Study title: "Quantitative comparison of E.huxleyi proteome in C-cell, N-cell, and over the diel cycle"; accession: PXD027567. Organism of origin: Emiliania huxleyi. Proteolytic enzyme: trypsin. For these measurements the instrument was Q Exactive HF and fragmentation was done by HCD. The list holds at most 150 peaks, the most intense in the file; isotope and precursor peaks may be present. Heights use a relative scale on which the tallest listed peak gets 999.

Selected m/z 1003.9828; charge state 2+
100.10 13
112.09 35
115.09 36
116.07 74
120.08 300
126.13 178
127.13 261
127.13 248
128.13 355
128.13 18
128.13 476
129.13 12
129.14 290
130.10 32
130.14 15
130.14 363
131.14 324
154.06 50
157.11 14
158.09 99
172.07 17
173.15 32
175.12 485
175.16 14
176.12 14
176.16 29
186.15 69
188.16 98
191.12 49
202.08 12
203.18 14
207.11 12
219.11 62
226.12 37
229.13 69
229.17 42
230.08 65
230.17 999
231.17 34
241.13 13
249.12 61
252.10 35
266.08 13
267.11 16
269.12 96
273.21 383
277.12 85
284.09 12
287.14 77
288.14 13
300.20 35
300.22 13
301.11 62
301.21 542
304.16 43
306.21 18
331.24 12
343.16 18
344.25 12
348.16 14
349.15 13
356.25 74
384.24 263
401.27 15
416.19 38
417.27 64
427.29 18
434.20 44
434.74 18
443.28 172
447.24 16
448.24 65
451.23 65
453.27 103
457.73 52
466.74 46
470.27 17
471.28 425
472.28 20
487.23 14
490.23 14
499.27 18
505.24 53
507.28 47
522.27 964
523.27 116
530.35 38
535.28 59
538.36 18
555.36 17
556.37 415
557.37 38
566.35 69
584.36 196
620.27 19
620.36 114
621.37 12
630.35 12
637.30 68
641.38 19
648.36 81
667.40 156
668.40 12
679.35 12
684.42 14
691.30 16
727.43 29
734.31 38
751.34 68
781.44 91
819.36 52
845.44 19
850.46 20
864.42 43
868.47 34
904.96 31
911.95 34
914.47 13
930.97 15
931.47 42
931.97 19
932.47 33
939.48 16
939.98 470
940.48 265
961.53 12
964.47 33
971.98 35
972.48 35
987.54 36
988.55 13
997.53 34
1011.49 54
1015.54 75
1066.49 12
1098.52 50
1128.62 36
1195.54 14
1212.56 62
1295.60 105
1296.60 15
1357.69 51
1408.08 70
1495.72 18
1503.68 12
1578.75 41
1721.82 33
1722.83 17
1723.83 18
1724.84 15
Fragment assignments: 175.12 y1 +R, 304.16 y2 +E, 451.23 y3 +F, 522.27 y4 +A, 637.30 y5 +D, 751.34 y6 +N, 864.42 y7 +I, 1011.49 y8 +F, 1098.52 y9 +S, 1212.56 y10 +N, 301.21 b1 +(+229.16)-A, 448.24 b2 +M(+15.99), 535.28 b3 +S, 648.36 b4 +I, 157.11 y1-H2O, 158.09 y1-NH3, 287.14 y2-NH3, 434.20 y3-NH3, 505.24 y4-NH3, 620.27 y5-NH3, 734.31 y6-NH3, 1195.54 y10-NH3, 1295.60 y11-CH4SO, 1495.72 y13-CH4SO, 384.24 b2-CH4SO, 471.28 b3-CH4SO, 584.36 b4-CH4SO, 630.35 b4-H2O, 845.44 b6-CH4SO, 932.47 b7-CH4SO, 273.21 a1, 507.28 a3, 620.36 a4, 971.98 prec-CH4SO++, 301.11 internal NDA, 343.16 internal IND, 348.16 internal AFE, 349.15 internal NSF, 490.23 internal FIND, 112.09 immonium R-NH3, 120.08 immonium F, 230.17 whole tag, 126.13 reporter, 127.13 reporter, 127.13 reporter, 128.13 reporter, 128.13 reporter, 128.13 reporter, 129.13 reporter, 129.14 reporter, 130.14 reporter, 130.14 reporter, 131.14 reporter, 176.12 y1 isotope, 231.17 whole tag isotope, 472.28 b3-CH4SO isotope, 523.27 y4 isotope, 621.37 a4 isotope, 972.48 prec-CH4SO++ isotope, 1296.60 y11-CH4SO isotope
First choice: (+229.16)-AM(+15.99)SIM(+15.99)NSFINDAFER
Estimated probability: 99%
Molecular formula: C83[13C]4H136N21[15N]O28S2 | Precursor mass error: +3.5 ppm | Cleavages seen: 14 of 14 | Order taken from the database: none